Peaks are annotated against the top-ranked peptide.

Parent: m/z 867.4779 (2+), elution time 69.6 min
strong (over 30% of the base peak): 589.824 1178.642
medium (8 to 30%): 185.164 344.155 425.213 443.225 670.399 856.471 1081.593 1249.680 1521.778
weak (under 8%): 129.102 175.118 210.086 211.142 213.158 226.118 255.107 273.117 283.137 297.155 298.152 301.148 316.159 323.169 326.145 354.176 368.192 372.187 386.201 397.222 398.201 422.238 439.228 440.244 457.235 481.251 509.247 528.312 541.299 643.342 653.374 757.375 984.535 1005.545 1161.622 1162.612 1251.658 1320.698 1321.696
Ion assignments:
175.118  y1 +R
670.399  y5
856.471  y6 +W
984.535  y8 +GA
1081.593  y9 +P
541.299  y9^2
1178.642  y10 +P
589.824  y10^2
1249.680  y11 +A
1320.698  y12 +A
1521.778  y15 +GGS
213.158  b2 +IV
653.374  y5-NH3
185.164  a2
226.118  PGA internal
273.117  GGSA internal
301.148  VGGS internal
323.169  APPG internal
397.222  PWL internal
509.247  PPGAW internal
Putative peptide: IVGGSAAPPGAWPWLVR (confident)
PTMs: none | Elemental formula: C83H124N22O19 | Precursor error: -0.0 ppm | Bond coverage: 9 of 16 | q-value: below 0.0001 | Species: Homo sapiens | Observed mass: 1732.941 Da | Order not shown by the fragments: I1-V2, G3-S5, G10-A11, P13-V16

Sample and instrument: The material is from Homo sapiens. Enzymatic digestion was performed using trypsin. Acquired on Q Exactive with HCD.